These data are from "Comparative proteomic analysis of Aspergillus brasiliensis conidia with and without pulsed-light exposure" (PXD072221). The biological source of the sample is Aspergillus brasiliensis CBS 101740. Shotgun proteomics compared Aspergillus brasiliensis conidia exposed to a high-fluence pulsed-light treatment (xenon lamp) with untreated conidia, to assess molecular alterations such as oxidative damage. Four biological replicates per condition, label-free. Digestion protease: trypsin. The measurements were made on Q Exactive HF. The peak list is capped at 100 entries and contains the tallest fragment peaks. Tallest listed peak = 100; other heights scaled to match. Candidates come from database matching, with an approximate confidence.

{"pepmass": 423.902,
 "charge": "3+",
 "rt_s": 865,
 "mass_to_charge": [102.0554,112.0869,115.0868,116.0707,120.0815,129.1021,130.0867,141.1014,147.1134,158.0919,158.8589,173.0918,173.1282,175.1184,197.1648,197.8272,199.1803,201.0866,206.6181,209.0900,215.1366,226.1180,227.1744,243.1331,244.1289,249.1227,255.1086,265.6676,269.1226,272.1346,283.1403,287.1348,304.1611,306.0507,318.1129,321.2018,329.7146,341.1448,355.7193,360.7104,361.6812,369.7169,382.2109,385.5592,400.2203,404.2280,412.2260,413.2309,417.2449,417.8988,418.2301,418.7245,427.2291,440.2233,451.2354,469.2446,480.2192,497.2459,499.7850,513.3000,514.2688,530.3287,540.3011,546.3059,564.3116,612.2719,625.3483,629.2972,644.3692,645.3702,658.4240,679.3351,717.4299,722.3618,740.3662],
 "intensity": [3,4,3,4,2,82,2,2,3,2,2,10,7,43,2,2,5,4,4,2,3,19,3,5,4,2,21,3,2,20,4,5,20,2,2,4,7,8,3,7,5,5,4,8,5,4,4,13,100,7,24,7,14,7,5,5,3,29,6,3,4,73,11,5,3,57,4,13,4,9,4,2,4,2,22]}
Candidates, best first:
1. DRPAGDKLLER 99%
Modified residues: none
Elemental formula: C53H92N18O18
Intensity explained: 65%
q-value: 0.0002
Protein: Nephrocystin 3-like N-terminal domain-containing protein (ASPBRDRAFT_211648, A0A1L9U3L0)
Protein's organism: Aspergillus brasiliensis
Precursor neutral mass: 1268.684 Da
Order not fixed by the main ion series: P3-A4
Fragment matches: 417.2449: y3, 530.3287: y4, 612.2719: b6, 175.1184: y1, 497.2459: b5, 740.3662: b7, 255.1086: b2-NH3, 272.1346: b2, 304.1611: y2, 226.1180: int(PAG), 427.2291: b8^2, 341.1448: int(PAGD), 385.5592: y10^3, 417.8988: precursor-H2O^3, 440.2233: b4, 329.7146: y5^2, 499.7850: y9^2, 287.1348: y2-NH3, 199.1803: int(LL-CO), 400.2203: y3-NH3, 361.6812: b7-H2O^2, 243.1331: int(LE), 658.4240: y5, 412.2260: a4, 244.1289: int(DK), 321.2018: y5-NH3^2, 112.0869: imm(R-NH3), 215.1366: int(LE-CO), 227.1744: int(LL), 102.0554: imm(E), 265.6676: y4^2, 480.2192: b5-NH3, 513.3000: y4-NH3, 722.3618: b7-H2O, 158.0919: y1-NH3